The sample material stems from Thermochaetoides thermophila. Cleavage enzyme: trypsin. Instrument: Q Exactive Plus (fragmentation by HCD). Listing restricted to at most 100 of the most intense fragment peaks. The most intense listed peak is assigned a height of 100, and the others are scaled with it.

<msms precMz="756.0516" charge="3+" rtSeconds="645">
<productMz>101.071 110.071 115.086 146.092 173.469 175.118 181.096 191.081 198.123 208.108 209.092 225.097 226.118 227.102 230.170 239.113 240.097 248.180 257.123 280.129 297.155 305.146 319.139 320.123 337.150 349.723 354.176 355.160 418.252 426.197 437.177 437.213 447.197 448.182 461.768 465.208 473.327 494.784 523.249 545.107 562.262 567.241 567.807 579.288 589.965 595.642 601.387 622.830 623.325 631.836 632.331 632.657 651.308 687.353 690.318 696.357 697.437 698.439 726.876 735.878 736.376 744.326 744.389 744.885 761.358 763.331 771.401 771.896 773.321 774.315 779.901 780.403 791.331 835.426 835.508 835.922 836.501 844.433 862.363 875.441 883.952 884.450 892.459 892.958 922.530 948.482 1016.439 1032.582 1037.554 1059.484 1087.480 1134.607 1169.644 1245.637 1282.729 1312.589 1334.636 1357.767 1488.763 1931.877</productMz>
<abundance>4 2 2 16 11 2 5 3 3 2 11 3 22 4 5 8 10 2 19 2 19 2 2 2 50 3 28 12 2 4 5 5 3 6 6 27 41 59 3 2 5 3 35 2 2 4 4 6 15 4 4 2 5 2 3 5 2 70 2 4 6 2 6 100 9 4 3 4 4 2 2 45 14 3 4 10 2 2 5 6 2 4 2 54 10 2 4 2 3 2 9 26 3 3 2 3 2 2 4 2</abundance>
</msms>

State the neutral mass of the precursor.
A neutral mass of 2265.133 Da follows from (m/z − 1.00728) × 3.

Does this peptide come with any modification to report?
Yes, as follows: a TMT 6/10/11-plex tag on K18.

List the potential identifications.
QPQQPQAPEQPDSHPQPK[+229.1629], probability 0.99

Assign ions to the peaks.
  473.327 y2
  601.387 y3
  698.439 y4
  349.723 y4(2+)
  418.252 y5(2+)
  922.530 y6
  461.768 y6(2+)
  1037.554 y7
  1134.607 y8
  567.807 y8(2+)
  631.836 y9(2+)
  696.357 y10(2+)
  1488.763 y11
  744.885 y11(2+)
  780.403 y12(2+)
  844.433 y13(2+)
  892.958 y14(2+)
  226.118 b2
  354.176 b3
  579.288 b5
  875.441 b8
  1245.637 y9-NH3
  622.830 y9-H2O(2+)
  623.325 y9-NH3(2+)
  687.353 y10-H2O(2+)
  735.878 y11-H2O(2+)
  736.376 y11-NH3(2+)
  771.401 y12-H2O(2+)
  771.896 y12-NH3(2+)
  835.426 y13-H2O(2+)
  835.922 y13-NH3(2+)
  883.952 y14-H2O(2+)
  884.450 y14-NH3(2+)
  948.482 y15-NH3(2+)
  208.108 b2-H2O
  209.092 b2-NH3
  337.150 b3-NH3
  465.208 b4-NH3
  562.262 b5-NH3
  690.318 b6-NH3
  761.358 b7-NH3
  101.071 a1
  198.123 a2
  225.097 internal SH
  227.102 internal PE
  257.123 internal QQ
  297.155 internal PQA
  355.160 internal PEQ
  426.197 internal QAPE
  437.177 internal PDSH
  523.249 internal PQAPE
  567.241 internal PEQPD
  651.308 internal PQAPEQ
  110.071 H immonium
  230.170 cleaved tag